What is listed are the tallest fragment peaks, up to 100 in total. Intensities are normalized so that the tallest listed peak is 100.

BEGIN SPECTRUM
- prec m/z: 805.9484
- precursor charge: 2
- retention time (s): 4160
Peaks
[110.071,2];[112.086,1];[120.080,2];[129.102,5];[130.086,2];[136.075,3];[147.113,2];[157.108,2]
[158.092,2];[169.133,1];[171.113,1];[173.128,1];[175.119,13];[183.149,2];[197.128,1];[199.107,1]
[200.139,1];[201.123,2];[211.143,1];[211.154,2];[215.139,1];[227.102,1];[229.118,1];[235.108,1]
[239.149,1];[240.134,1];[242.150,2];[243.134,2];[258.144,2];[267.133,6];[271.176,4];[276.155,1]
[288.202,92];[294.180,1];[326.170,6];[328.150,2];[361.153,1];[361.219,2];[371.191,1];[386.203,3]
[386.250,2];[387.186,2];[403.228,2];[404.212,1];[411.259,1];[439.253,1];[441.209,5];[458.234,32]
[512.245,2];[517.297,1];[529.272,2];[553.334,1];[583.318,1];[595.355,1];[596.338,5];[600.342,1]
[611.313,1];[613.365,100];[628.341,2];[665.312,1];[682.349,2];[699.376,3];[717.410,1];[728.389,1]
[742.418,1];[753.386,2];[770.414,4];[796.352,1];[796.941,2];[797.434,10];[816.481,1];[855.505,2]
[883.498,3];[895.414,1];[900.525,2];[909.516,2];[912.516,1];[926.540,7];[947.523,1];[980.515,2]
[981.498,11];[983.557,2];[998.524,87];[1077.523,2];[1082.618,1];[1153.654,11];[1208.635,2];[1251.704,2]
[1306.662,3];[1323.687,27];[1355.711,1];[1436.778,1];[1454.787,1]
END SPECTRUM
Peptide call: RVSDAVAALDPLDLR
Conf.: 0.99
Molecular formula: C69H119N21O23
Calculated monoisotopic mass: 1609.8788 Da
Protein: Myomesin-2 (MYOM2, P54296)
Location: 470-484
Residues whose order the peaks leave open: S3-D4, P11-L12
Fragment assignments: immonium R-NH3 = 112.086, y1-H2O = 157.108, y1-NH3 = 158.092, int AV = 171.113, y1 = 175.119, int PL-CO = 183.149, int LD-CO = 201.123, int PL = 211.143, int LD = 229.118, b2-NH3 = 239.149, int AVA = 242.150, y2-NH3 = 271.176, y2 = 288.202, int LDP = 326.170, int AALD = 371.191, y3-NH3 = 386.203, y3 = 403.228, int LDPL = 439.253, b4-NH3 = 441.209, b4 = 458.234, b5-NH3 = 512.245, b5 = 529.272, y5-H2O = 595.355, y5-NH3 = 596.338, a6 = 600.342, b6-NH3 = 611.313, y5 = 613.365, b6 = 628.341, b7-NH3 = 682.349, b7 = 699.376, y6 = 728.389, a8 = 742.418, b8-NH3 = 753.386, b8 = 770.414, parent-H2O(2+) = 796.941, parent-NH3(2+) = 797.434, a9 = 855.505, b9 = 883.498, y8 = 912.516, b10-H2O = 980.515, b10-NH3 = 981.498, y9 = 983.557, b10 = 998.524, y10 = 1082.618, y11 = 1153.654, b13-NH3 = 1306.662, b13 = 1323.687, y13 = 1355.711, b14 = 1436.778, y14 = 1454.787

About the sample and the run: organism=Homo sapiens. Recorded for this sample: clinical group: histologically normal; time: adult; material: heart; extract: SDS-PAGE gel protein fractionation; method: gel fractionation, LTQ Orbitrap Elite; fraction: 06. The peptide ions were fragmented by HCD.